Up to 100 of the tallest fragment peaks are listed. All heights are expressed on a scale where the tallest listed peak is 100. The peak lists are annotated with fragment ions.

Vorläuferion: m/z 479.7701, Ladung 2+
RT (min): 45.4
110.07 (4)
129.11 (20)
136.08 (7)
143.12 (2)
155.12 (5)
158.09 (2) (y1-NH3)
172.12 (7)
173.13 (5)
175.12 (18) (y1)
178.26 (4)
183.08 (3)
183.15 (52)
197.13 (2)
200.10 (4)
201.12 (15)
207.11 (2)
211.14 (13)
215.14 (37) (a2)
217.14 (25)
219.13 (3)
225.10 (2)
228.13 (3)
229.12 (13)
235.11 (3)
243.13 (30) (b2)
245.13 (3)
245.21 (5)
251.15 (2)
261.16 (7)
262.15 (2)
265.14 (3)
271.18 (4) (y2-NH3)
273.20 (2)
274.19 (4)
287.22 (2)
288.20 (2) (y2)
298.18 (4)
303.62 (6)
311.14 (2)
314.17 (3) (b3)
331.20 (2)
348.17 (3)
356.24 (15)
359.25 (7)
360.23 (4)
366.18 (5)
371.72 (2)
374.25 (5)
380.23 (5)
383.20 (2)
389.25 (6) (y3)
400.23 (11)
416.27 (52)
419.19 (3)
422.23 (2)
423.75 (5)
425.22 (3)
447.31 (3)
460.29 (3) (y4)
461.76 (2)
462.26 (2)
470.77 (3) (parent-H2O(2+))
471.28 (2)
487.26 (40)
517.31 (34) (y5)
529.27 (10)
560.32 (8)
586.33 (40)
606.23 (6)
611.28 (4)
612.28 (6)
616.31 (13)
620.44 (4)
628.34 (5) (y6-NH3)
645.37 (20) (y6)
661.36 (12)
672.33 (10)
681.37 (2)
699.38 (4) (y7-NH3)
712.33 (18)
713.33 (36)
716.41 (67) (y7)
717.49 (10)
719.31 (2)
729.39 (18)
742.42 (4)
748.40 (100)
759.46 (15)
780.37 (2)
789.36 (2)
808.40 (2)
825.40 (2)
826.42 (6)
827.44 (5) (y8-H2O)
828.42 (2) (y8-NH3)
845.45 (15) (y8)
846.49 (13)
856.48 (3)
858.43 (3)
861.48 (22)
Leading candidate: LEAQGATLR
Match confidence: 0.99
Next best: none found
Chemical formula: C40H71N13O14 | Calculated monoisotopic mass: 957.5243 Da | Error: +1.4 ppm | Explained intensity: 25% | Protein: Dehydrogenase protein (RHE_CH03721, Q2K3W0) | Protein positions: 121-129 | Protein's organism: Rhizobium etli | Neutral mass: 957.526 Da

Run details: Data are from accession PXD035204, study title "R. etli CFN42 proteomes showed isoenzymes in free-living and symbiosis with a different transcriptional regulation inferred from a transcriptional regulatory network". The sample was sourced from Rhizobium etli CFN 42. The sample: strain: CFN42; material: free-living cells; setting: free-living culture; time: 6 h growth; medium: minimal medium with ammonium chloride and succinate. Proteolysis: trypsin. The instrument was LTQ, and the fragmentation method was HCD.